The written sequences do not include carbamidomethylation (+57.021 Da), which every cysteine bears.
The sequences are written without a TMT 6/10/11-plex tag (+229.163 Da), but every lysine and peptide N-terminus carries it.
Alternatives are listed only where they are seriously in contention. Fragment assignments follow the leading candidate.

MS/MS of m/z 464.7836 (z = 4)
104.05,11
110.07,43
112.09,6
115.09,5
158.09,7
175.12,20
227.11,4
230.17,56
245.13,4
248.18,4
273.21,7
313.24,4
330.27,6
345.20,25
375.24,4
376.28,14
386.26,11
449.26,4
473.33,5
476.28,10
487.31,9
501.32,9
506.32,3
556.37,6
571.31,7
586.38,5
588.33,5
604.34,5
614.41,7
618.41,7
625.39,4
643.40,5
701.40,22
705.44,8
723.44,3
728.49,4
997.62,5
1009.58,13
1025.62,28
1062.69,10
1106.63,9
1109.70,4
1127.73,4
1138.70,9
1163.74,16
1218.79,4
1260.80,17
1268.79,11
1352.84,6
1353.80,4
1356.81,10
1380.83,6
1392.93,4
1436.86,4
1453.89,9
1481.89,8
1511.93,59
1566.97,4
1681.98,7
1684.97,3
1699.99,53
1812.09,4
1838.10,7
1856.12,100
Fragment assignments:
  175.12 y1
  375.24 y3
  476.28 y4
  604.34 y5
  701.40 y6
  586.38 y8^2
  1268.79 y9
  1511.93 y11
  345.20 b1
  588.33 b3
  1380.83 b8
  1481.89 b9
  158.09 y1-NH3
  245.13 y2-NH3
  571.31 b3-NH3
  1025.62 b5-NH3
  1138.70 b6-NH3
  1352.84 a8
  1453.89 a9
  1856.12 prec
  112.09 immonium R-NH3
  230.17 tag ion
Assignment: DSRPKLPQTLSR
Match confidence: 99%
PTMs: only the fixed ones | Precursor error: +0.4 ppm | Cleavages seen: 8 of 11 | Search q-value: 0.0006 | Measured neutral mass: 1855.105 Da

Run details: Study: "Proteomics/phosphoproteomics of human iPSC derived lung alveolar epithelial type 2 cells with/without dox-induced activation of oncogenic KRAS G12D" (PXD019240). Material from Homo sapiens was analysed. Sample details: strain: iPSC line with NKX2-1 GFP and SFTPC tdTomato reporters; material: iPSC-derived alveolar epithelial type 2 cells; genotype: doxycycline-inducible KRAS G12D in AAVS1; extract: whole proteome; tmt mix: doxycycline vs vehicle. The digest was prepared with trypsin. Spectra from Q Exactive HF-X. Fragment peaks have been charge-reduced to 1+ wherever their charge could be determined.